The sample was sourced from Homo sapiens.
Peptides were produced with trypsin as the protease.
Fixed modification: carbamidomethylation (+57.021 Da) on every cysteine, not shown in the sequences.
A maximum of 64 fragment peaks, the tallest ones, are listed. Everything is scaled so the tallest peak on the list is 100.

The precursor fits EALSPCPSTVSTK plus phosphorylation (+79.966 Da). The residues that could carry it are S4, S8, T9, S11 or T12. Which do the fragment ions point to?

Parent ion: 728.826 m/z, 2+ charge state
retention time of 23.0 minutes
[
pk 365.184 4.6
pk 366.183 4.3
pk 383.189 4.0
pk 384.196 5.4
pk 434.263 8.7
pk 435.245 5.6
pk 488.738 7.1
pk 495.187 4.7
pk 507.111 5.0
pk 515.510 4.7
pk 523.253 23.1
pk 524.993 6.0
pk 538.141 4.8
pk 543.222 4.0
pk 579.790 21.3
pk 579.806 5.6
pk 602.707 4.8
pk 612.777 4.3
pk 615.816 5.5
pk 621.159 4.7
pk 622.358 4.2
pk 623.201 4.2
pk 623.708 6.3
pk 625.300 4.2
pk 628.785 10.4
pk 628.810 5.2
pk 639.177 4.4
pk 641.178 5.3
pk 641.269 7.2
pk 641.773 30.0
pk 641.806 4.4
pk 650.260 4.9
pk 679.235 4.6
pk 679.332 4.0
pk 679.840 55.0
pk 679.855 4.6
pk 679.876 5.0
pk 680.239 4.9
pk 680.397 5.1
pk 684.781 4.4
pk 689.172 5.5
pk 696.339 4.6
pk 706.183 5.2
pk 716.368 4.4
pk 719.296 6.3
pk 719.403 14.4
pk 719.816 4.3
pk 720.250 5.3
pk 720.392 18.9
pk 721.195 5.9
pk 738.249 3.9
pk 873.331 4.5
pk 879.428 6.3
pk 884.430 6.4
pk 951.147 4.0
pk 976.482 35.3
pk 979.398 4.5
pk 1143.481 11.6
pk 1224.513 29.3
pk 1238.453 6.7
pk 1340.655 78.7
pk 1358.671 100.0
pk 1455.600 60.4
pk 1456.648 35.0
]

The modified residue is S4: EALS(ph)PCPSTVSTK. S4 accounts for y7 at 719.403, y8 at 879.428 and y9 at 976.482, which S8 cannot do. When tested against y7 at 719.403, y8 at 879.428 and y9 at 976.482, the placement at S4 holds and the placement at T9 does not. The modification must be on S4, not on S11, to fit y4 at 434.263, y7 at 719.403 and y9 at 976.482.

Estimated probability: 99%
Peak annotations: y4 at 434.263, y7 at 719.403, y8 at 879.428, y9 at 976.482, y10 at 1143.481, y11++ at 628.785, b6 at 738.249, y10-H3PO4++ at 523.253, b6-H2O at 720.250, p-H3PO4++ at 679.840, p-H2O++ at 719.816, p at 1456.648, int. PCPST at 543.222